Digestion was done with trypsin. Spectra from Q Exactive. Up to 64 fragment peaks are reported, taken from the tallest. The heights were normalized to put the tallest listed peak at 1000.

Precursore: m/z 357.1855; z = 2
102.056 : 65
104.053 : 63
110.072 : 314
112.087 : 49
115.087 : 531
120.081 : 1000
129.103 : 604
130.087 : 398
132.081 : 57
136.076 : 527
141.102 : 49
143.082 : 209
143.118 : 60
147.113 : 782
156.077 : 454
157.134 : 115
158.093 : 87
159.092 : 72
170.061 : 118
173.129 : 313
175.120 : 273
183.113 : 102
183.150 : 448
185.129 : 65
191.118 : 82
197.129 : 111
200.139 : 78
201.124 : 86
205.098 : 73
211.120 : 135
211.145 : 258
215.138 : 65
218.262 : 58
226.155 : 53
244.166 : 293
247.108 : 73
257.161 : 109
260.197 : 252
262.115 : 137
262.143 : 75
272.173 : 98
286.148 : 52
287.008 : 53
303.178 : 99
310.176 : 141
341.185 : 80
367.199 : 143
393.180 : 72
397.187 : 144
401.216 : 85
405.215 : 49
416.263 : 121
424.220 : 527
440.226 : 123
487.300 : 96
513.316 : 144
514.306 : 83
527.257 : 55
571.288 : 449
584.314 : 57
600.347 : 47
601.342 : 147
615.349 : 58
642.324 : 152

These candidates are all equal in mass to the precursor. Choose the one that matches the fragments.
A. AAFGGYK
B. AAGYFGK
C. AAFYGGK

Select A (AAFGGYK). A count of matched b and y ions gives 8 for A, 5 for B and 6 for C.

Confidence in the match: confident, 99%
Fragment annotation:
115.087 → a2
120.081 → imm F
129.103 → y1-H2O
130.087 → y1-NH3
136.076 → imm Y
143.082 → b2
147.113 → y1
205.098 → FG internal
286.148 → y5^2+
310.176 → y2
367.199 → y3
424.220 → y4
571.288 → y5
642.324 → y6